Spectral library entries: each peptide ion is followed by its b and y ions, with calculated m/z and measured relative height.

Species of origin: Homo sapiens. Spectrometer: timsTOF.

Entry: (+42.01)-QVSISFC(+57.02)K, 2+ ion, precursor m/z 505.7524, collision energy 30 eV
307.143 / 89% "y2"; 357.177 / 100% "b3"; 454.212 / 17% "y3"
470.261 / 46% "b4"; 557.293 / 86% "b5"; 704.361 / 12% "b6"
840.428 / 51% "y7"

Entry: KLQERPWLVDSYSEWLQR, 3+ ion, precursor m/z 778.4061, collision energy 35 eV
526.306 / 72% "b8^2+"; 575.840 / 94% "b9^2+"; 602.341 / 47% "y4"
633.354 / 100% "b10^2+"; 655.389 / 70% "b5"; 676.870 / 76% "b11^2+"
731.383 / 37% "y5"; 818.416 / 64% "y6"; 917.965 / 79% "y14^2+"
981.479 / 63% "y7"; 982.487 / 40% "y15^2+"; 1046.516 / 17% "y16^2+"
1068.511 / 36% "y8"; 1103.058 / 74% "y17^2+"; 1183.538 / 60% "y9"

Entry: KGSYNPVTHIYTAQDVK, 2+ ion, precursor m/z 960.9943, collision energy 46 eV
489.267 / 75% "y4"; 560.304 / 100% "y5"; 661.352 / 75% "y6"
937.499 / 55% "y8"; 1175.605 / 100% "y10"

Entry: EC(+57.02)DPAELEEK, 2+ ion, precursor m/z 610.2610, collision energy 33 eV
276.155 / 49% "y2"; 518.282 / 39% "y4"; 647.325 / 34% "y5"
718.362 / 21% "y6"; 815.415 / 100% "y7"; 930.441 / 38% "y8"

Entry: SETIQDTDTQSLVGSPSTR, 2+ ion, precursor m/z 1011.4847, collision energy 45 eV
318.130 / 57% "b3"; 431.214 / 65% "b4"; 460.251 / 100% "y4"
547.283 / 43% "y5"; 559.272 / 52% "b5"; 604.305 / 62% "y6"
674.299 / 58% "b6"; 703.373 / 8% "y7"; 775.347 / 58% "b7"
816.457 / 51% "y8"; 890.374 / 26% "b8"; 903.489 / 27% "y9"
991.421 / 79% "b9"; 1119.480 / 25% "b10"; 1247.623 / 10% "y12"
1463.697 / 17% "y14"; 1475.686 / 65% "b14"

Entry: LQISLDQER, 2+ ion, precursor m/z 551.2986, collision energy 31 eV
432.220 / 12% "y3"; 442.266 / 100% "b4"; 547.247 / 43% "y4"
660.331 / 73% "y5"; 670.377 / 46% "b6"; 747.363 / 69% "y6"
860.447 / 56% "y7"; 988.506 / 41% "y8"

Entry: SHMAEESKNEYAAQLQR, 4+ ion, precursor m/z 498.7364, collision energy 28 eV
303.178 / 65% "y2"; 356.139 / 51% "b3"; 427.176 / 73% "b4"
544.320 / 64% "y4"; 556.218 / 39% "b5"; 572.240 / 81% "b10^2+"
615.357 / 72% "y5"; 685.261 / 81% "b6"; 686.394 / 100% "y6"
900.388 / 58% "b8"; 1306.537 / 35% "b11"

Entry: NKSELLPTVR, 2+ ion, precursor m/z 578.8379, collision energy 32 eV
243.145 / 25% "b2"; 330.177 / 40% "b3"; 459.220 / 47% "b4"
472.288 / 100% "y4"; 572.304 / 40% "b5"; 585.372 / 43% "y5"
698.456 / 58% "y6"; 827.499 / 34% "y7"; 914.531 / 63% "y8"
1042.625 / 54% "y9"

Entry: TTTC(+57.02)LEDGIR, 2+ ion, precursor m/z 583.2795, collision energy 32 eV
460.251 / 95% "y4"; 577.265 / 76% "b5"; 589.294 / 100% "y5"
702.378 / 68% "y6"; 862.409 / 78% "y7"; 963.456 / 46% "y8"

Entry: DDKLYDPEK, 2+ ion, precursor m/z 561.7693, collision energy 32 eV
276.155 / 38% "y2"; 359.156 / 33% "b3"; 373.208 / 100% "y3"
472.240 / 39% "b4"; 488.235 / 28% "y4"; 635.304 / 34% "b5"
847.383 / 21% "b7"; 1007.504 / 4% "y8"